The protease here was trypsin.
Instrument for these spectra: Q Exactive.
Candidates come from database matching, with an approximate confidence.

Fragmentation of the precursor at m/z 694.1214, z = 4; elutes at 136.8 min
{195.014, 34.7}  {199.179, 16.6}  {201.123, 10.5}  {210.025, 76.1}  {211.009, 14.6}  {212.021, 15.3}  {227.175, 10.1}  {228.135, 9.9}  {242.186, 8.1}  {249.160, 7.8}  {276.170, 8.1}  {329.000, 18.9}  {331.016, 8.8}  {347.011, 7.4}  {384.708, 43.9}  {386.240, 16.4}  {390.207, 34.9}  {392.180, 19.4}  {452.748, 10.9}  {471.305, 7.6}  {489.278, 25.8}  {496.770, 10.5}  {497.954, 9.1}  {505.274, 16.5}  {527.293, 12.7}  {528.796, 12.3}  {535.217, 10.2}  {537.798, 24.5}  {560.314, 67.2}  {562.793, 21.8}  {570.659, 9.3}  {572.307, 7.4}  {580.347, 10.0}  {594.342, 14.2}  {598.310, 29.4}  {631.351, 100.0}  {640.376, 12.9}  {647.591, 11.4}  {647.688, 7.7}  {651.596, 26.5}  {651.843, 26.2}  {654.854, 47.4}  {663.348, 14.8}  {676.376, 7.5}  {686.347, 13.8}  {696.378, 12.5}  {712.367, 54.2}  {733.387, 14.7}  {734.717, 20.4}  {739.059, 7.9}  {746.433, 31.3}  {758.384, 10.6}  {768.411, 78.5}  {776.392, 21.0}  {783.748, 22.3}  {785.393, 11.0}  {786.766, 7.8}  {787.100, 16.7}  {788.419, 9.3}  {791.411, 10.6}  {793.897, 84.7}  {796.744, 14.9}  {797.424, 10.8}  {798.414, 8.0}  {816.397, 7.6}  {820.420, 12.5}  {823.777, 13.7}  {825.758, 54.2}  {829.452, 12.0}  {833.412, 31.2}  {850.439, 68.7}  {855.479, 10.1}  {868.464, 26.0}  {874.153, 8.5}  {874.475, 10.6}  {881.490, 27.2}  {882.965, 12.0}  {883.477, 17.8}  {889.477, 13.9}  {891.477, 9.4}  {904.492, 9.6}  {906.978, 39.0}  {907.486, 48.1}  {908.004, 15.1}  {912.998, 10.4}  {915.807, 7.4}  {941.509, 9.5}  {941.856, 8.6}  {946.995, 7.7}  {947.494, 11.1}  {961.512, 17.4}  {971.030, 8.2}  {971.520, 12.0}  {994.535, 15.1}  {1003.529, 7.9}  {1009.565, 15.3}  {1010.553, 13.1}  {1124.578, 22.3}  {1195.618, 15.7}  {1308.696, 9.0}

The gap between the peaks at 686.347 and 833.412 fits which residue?
That is a gap of 147.065, so it matches phenylalanine (F) (residue mass 147.068).

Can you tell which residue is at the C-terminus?
R, arginine.

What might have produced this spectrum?
GLKSGENFKLLYDLADQLHAAVGASR [99%]

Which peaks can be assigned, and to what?
390.207: y4
489.278: y5
560.314: y6
631.351: y7
768.411: y8
384.708: y8^2+
881.490: y9
1009.565: y10
505.274: y10^2+
1124.578: y11
562.793: y11^2+
1195.618: y12
598.310: y12^2+
1308.696: y13
654.854: y13^2+
712.367: y14^2+
793.897: y15^2+
850.439: y16^2+
906.978: y17^2+
971.030: y18^2+
647.688: y18^3+
734.717: y20^3+
796.744: y22^3+
825.758: y23^3+
868.464: y24^3+
651.596: y24^4+
386.240: b4
572.307: b6
686.347: b7
833.412: b8
961.512: b9
537.798: b10^2+
594.342: b11^2+
733.387: b13^2+
882.965: b16^2+
946.995: b17^2+
1003.529: b18^2+
496.770: y10-NH3^2+
785.393: y15-NH3^2+
816.397: b8-NH3
528.796: b10-H2O^2+
994.535: b18-H2O^2+
199.179: internal LL-CO
227.175: internal LL
228.135: internal AVG
242.186: internal LK
276.170: internal FK
392.180: internal LYD
651.843: y24^4+ isotope
907.486: y17^2+ isotope
947.494: b17^2+ isotope